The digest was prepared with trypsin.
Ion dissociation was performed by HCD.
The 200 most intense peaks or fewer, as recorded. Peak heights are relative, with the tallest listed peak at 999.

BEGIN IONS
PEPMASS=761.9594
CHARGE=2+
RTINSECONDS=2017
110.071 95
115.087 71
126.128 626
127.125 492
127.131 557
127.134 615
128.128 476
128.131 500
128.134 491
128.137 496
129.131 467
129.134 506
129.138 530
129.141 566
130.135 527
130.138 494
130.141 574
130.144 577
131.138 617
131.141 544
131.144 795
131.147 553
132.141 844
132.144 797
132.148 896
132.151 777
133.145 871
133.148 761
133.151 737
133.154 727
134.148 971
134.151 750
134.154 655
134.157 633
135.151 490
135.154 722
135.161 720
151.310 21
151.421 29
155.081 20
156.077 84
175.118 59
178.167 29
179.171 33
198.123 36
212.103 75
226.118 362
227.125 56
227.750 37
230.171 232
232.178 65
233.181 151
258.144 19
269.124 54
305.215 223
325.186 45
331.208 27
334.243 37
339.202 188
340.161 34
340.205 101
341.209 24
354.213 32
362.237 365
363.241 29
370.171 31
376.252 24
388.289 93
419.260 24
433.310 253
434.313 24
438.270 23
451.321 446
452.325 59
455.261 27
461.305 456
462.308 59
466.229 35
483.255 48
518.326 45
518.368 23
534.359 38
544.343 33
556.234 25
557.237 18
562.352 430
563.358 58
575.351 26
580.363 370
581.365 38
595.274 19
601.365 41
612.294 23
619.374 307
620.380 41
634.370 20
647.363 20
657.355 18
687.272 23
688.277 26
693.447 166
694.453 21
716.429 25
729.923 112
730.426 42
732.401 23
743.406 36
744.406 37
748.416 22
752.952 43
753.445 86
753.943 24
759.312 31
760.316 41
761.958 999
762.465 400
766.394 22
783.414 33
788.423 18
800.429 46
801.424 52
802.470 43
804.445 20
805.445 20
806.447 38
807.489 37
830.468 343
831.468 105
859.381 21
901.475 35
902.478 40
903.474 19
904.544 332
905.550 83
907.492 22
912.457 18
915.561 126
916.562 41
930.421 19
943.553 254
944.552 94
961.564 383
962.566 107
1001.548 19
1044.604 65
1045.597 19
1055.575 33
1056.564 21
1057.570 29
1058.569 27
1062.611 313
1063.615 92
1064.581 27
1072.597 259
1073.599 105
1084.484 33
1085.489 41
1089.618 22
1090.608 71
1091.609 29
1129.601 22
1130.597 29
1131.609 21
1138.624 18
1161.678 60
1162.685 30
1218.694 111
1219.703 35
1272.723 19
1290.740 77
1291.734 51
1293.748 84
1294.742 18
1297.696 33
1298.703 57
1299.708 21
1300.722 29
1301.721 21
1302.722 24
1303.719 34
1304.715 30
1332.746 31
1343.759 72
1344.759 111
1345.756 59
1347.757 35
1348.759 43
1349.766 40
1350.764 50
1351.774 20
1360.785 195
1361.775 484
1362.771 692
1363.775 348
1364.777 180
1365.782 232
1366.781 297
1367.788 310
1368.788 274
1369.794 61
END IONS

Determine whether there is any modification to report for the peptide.
Yes, this peptide carries a TMTpro tag on the N-terminus and a TMTpro tag on K9.

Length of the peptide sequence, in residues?
9 residues long.

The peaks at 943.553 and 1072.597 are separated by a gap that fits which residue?
Delta = 129.044; match: glutamate (E) (residue mass 129.043).

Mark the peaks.
* 126.128 = tag reporter
* 127.125 = tag reporter
* 127.131 = tag reporter
* 127.134 = tag reporter
* 128.128 = tag reporter
* 128.131 = tag reporter
* 128.134 = tag reporter
* 128.137 = tag reporter
* 129.131 = tag reporter
* 129.134 = tag reporter
* 129.138 = tag reporter
* 129.141 = tag reporter
* 130.135 = tag reporter
* 130.138 = tag reporter
* 130.141 = tag reporter
* 130.144 = tag reporter
* 131.138 = tag reporter
* 131.141 = tag reporter
* 131.144 = tag reporter
* 131.147 = tag reporter
* 132.141 = tag reporter
* 132.144 = tag reporter
* 132.148 = tag reporter
* 132.151 = tag reporter
* 133.145 = tag reporter
* 133.148 = tag reporter
* 133.151 = tag reporter
* 133.154 = tag reporter
* 134.148 = tag reporter
* 134.151 = tag reporter
* 134.154 = tag reporter
* 134.157 = tag reporter
* 135.151 = tag reporter
* 135.154 = tag reporter
* 135.161 = tag reporter
* 155.081 = internal GP
* 212.103 = internal PN
* 258.144 = internal VTG
* 269.124 = internal GPN
* 305.215 = intact tag
* 325.186 = internal PNI
* 334.243 = a1
* 362.237 = b1
* 363.241 = b1 iso1
* 370.171 = internal TGPN
* 433.310 = a2
* 434.313 = a2 iso1
* 451.321 = y1
* 452.325 = y1 iso1
* 461.305 = b2
* 462.308 = b2 iso1
* 534.359 = a3
* 544.343 = b3-H2O
* 562.352 = b3
* 563.358 = b3 iso1
* 580.363 = y2
* 581.365 = y2 iso1
* 601.365 = b4-H2O
* 619.374 = b4
* 620.380 = b4 iso1
* 693.447 = y3
* 694.453 = y3 iso1
* 716.429 = b5
* 752.952 = precursor-H2O++
* 753.445 = precursor-NH3++
* 753.943 = precursor-NH3++ iso1
* 761.958 = precursor++
* 762.465 = precursor++ iso1
* 802.470 = a6
* 807.489 = y4
* 830.468 = b6
* 831.468 = b6 iso1
* 904.544 = y5
* 905.550 = y5 iso1
* 915.561 = a7
* 916.562 = a7 iso1
* 943.553 = b7
* 944.552 = b7 iso1
* 961.564 = y6
* 962.566 = y6 iso1
* 1044.604 = y7-H2O
* 1055.575 = b8-NH3
* 1062.611 = y7
* 1063.615 = y7 iso1
* 1072.597 = b8
* 1073.599 = b8 iso1
* 1161.678 = y8
* 1162.685 = y8 iso1

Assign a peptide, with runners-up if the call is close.
[+304.2071]-GVTGPNIEK[+304.2071]
Probability correct: 99%

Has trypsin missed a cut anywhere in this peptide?
There are none.